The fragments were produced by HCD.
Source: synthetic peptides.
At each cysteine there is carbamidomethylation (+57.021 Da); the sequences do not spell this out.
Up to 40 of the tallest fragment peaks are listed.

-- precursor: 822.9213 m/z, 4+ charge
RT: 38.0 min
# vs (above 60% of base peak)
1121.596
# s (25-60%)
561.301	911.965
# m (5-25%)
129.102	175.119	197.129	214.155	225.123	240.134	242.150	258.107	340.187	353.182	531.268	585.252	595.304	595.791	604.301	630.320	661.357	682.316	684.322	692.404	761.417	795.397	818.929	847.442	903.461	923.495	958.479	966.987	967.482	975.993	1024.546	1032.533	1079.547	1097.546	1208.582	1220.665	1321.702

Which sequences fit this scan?
QLEKPLENGSELQEGDSLTVPTKLSQYER 99%

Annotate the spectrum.
175.119 y1; 197.129 int VP; 214.155 a2; 225.123 b2-NH3; 242.150 b2; 258.107 int QE; 340.187 int PLE; 353.182 b3-H2O; 561.301 y9^2; 604.301 b11-H2O^2; 661.357 y11^2; 682.316 y5; 692.404 b6-NH3; 761.417 y13^2; 795.397 y6; 818.929 y14^2; 847.442 y15^2; 911.965 y16^2; 923.495 y7; 966.987 y17-H2O^2; 967.482 y17-NH3^2; 975.993 y17^2; 1024.546 y8; 1032.533 y18^2; 1079.547 b10-NH3; 1121.596 y9; 1208.582 b11-NH3; 1220.665 y10; 1321.702 y11

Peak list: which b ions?
b2.

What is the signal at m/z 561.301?
The peak at m/z 561.301 is assigned to y9^2, which represents the last 9 residues (PTKLSQYER), charge 2+.